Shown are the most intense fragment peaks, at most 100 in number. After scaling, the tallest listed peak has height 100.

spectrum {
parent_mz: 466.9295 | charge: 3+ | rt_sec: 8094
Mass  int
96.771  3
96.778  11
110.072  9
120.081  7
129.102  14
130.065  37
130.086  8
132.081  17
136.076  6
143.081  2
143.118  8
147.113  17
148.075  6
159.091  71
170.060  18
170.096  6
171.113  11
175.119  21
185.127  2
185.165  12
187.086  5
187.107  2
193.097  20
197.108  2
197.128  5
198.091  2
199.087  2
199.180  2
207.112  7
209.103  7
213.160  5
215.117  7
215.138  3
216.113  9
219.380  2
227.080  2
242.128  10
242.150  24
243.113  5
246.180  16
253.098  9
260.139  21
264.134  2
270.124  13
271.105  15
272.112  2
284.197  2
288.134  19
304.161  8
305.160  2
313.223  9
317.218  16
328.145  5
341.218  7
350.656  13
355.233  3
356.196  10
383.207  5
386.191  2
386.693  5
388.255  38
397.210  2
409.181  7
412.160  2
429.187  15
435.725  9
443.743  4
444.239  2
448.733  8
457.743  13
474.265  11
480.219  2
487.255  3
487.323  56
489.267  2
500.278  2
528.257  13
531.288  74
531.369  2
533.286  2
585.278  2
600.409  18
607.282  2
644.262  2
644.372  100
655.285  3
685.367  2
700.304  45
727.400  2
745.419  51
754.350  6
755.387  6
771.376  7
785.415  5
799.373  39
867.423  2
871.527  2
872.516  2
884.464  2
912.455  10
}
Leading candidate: (+57.02)-YAHVGDVIVAAVK (about even); else YAH(+57.02)VGDVIVAAVK (less likely)
Positional isomers that this scan does not fully resolve.
Neutral mass: 1397.767 Da
Ion assignments for the first candidate: 147.113 = y(1)+; 246.180 = y(2)+; 317.218 = y(3)+; 388.255 = y(4)+; 487.323 = y(5)+; 600.409 = y(6)+; 871.527 = y(9)+; 429.187 = b(3)+; 528.257 = b(4)+; 585.278 = b(5)+; 700.304 = b(6)+; 350.656 = b(6)++; 799.373 = b(7)+; 912.455 = b(8)+; 129.102 = y(1)-H2O+; 130.086 = y(1)-NH3+; 193.097 = a(1)+; 264.134 = a(2)+; 771.376 = a(7)+; 884.464 = a(8)+; 242.150 = internal-VAA; 284.197 = internal-IVA; 341.218 = internal-VAAV; 355.233 = internal-IVAA; 409.181 = internal-HVGD; 110.072 = imm(H); 136.076 = imm(Y)

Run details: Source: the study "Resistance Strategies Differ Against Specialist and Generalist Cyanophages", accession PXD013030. Experimental condition: organism: Synechococcus; treatment: cyanophage infection. Protein digestion was performed with trypsin. MS/MS on Q Exactive, fragmentation by HCD.